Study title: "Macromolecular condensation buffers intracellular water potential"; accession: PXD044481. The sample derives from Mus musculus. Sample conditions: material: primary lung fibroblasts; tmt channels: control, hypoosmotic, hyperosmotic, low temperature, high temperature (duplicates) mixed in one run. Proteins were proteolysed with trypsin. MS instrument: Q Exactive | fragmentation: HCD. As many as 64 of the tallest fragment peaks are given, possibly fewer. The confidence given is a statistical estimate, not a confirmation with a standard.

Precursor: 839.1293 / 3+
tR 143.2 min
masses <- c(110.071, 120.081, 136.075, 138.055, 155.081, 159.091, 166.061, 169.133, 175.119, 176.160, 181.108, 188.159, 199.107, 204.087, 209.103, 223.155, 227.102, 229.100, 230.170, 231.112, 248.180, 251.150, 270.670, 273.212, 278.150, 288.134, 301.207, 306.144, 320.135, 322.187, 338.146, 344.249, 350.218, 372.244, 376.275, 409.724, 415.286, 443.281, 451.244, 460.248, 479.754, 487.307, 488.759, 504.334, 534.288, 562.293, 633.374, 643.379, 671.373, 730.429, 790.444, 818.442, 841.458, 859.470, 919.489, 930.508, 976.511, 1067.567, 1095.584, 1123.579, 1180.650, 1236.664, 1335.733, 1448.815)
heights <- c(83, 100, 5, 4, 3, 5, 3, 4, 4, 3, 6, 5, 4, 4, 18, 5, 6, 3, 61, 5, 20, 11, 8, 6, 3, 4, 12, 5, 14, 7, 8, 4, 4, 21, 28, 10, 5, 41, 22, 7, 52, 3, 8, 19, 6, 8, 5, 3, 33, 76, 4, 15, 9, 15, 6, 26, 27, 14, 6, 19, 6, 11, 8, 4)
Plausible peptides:
  [TMT6plex]-AAAPMFTGFLVLHAEPEQK[TMT6plex]	firm
Modified residues: a TMT 6/10/11-plex tag on the N-terminus and a TMT 6/10/11-plex tag on K19
Chemical formula: C111[13C]8H185N25[15N]2O30S
Precursor error: -2.0 ppm
Source protein: Maestro heat-like repeat-containing protein family member 1 (Mroh1, E0CZ22)
Residues: 1584-1602
Observed mass: 2514.366 Da
Residues whose order the peaks leave open: P4-M5
Explained peaks: imm H 110.071, imm F 120.081, int(HA-CO) 181.108, int(EP-CO) 199.107, int(HA) 209.103, int(LH-CO) 223.155, int(EP) 227.102, int(PM) 229.100, cleaved tag 230.170, int(LH) 251.150, a1 273.212, int(FTG-H2O) 288.134, b1 301.207, int(FTG) 306.144, int(HAE-H2O) 320.135, int(LHA) 322.187, int(HAE) 338.146, a2 344.249, int(VLH) 350.218, b2 372.244, y1 376.275, a3 415.286, b3 443.281, y2-NH3 487.307, y2 504.334, y7++ 534.288, y3 633.374, a5 643.379, b5 671.373, y4 730.429, y12-NH3++ 790.444, b6 818.442, y5-H2O 841.458, y5 859.470, b7 919.489, y6 930.508, b8 976.511, y7 1067.567, a9 1095.584, b9 1123.579, y8 1180.650, b10 1236.664, b11 1335.733, b12 1448.815